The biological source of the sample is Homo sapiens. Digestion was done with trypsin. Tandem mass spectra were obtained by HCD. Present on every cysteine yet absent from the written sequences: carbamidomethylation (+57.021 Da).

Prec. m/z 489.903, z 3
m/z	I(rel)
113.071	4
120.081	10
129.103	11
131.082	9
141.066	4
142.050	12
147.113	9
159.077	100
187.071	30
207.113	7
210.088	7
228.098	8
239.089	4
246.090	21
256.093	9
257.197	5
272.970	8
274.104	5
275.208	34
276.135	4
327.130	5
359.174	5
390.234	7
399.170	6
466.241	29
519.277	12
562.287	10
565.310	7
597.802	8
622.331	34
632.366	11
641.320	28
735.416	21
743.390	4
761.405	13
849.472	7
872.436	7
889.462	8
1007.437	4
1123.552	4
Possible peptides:
1. N[Deamidated]ASASFQELEDKK (firm)
Modified residues: deamidation on N1; Calculated monoisotopic mass: 1466.6889 Da; Share of listed intensity explained: 62%; From protein: DnaJ homolog subfamily C member 2 (DNAJC2, Q99543); Protein positions: 45-57; Species: Homo sapiens; Precursor neutral mass: 1466.687 Da; Residues whose order the peaks leave open: N1-A2, S5-F6
Fragment assignments: 120.081 imm(F) | 129.103 y1-H2O | 147.113 y1 | 159.077 a2 | 187.071 b2 | 256.093 b3-H2O | 257.197 y2-H2O | 274.104 b3 | 275.208 y2 | 276.135 int FQ | 327.130 b4-H2O | 390.234 y3 | 519.277 y4 | 562.287 y9++ | 597.802 y10++ | 632.366 y5 | 641.320 y11++ | 743.390 y6-H2O | 761.405 y6 | 872.436 y7-NH3 | 889.462 y7